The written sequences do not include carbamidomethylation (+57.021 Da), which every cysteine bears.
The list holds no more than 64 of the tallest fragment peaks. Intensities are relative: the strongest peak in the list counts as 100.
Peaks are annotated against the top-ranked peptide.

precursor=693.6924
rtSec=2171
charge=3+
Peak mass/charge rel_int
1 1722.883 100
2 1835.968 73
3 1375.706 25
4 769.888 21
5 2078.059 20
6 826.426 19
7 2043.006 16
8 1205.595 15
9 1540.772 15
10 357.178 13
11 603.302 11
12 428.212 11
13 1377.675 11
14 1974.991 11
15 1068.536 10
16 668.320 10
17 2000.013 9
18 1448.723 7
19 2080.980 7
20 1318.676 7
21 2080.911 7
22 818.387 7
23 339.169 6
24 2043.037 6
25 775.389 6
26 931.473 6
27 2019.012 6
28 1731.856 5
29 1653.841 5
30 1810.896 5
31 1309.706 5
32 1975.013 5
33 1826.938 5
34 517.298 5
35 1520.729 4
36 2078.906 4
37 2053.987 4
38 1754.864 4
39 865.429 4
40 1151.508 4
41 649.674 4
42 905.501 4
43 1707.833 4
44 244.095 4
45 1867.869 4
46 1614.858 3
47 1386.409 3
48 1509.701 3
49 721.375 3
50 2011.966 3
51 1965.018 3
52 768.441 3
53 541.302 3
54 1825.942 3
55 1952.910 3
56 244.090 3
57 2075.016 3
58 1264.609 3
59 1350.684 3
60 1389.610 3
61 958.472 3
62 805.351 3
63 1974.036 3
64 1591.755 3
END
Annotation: 517.298 y4, 818.387 y7 +GDE, 931.473 y8 +L, 1068.536 y9 +H, 1205.595 y10 +H, 603.302 y10 2+, 1375.706 y12 +GI, 769.888 y13 2+ +Y, 826.426 y14 2+ +I, 1722.883 y15 +A, 1835.968 y16 +L, 1965.018 y17 +Q[Deamidated], 244.095 b2 +NQ[Deamidated], 357.178 b3 +L, 428.212 b4 +A, 541.302 b5 +I, 1318.676 b12, 1520.729 y13-H2O, 339.169 b3-H2O, 958.472 b17-NH3 2+
Assignment: NQ[Deamidated]LAIYGIHHLGDEEIQK
Assignment confidence: low
Other candidates: N[Deamidated]QLAIYGIHHLGDEEIQK - low
The doubt is over which residue is modified.
From protein: Trigger factor (D1631_06480, A0A3M7LB21)
Location: 377-394

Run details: Species: Chryseobacterium nematophagum. Sample conditions: material: culture supernatant (secreted proteins); time: overnight culture; extract: TCA precipitation. Proteins were proteolysed with trypsin. Instrument | timsTOF HT.